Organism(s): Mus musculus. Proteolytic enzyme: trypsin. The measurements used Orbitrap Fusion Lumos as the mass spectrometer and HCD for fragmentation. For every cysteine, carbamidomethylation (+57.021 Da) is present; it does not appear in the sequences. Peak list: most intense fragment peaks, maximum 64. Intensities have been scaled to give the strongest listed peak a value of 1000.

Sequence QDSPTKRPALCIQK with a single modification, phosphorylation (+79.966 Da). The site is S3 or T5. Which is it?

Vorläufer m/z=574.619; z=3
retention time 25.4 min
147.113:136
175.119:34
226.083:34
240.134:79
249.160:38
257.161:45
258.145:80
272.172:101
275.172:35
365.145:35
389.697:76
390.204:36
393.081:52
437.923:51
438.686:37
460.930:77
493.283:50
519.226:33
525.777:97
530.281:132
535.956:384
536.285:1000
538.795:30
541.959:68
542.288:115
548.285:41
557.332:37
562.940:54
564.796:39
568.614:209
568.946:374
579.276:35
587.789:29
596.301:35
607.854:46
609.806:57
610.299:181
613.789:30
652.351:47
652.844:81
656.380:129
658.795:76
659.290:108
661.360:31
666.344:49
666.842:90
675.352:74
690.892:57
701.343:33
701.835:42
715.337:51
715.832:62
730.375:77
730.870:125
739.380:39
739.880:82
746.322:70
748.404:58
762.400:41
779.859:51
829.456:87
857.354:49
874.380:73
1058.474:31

Localized to S3: QDS(ph)PTKRPALCIQK. S3, not T5, is consistent with y10++ at 607.854 and y11++ at 656.380.

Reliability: 99%
Labelled peaks:
147.113,y1
226.083,b2-H2O
257.161,y2-H2O
258.145,y2-NH3
275.172,y2
393.081,b3-H2O
437.923,y11+++
438.686,b7-NH3++
493.283,y8++
538.795,b10-H3PO4++
541.959,precursor-H3PO4+++
542.288,precursor-H3PO4+++ iso1
548.285,y4
557.332,y9++
568.614,precursor-H2O+++
568.946,precursor-NH3+++
579.276,b10-NH3++
587.789,b10++
607.854,y10++
656.380,y11++
658.795,b11-H2O++
659.290,b11-NH3++
675.352,b12-H3PO4++
690.892,y12-H3PO4++
715.337,b12-H2O++
715.832,b12-NH3++
730.870,y12-H2O++
739.380,b13-H3PO4++
739.880,y12++
748.404,y13-H3PO4++
779.859,b13-NH3++
829.456,y7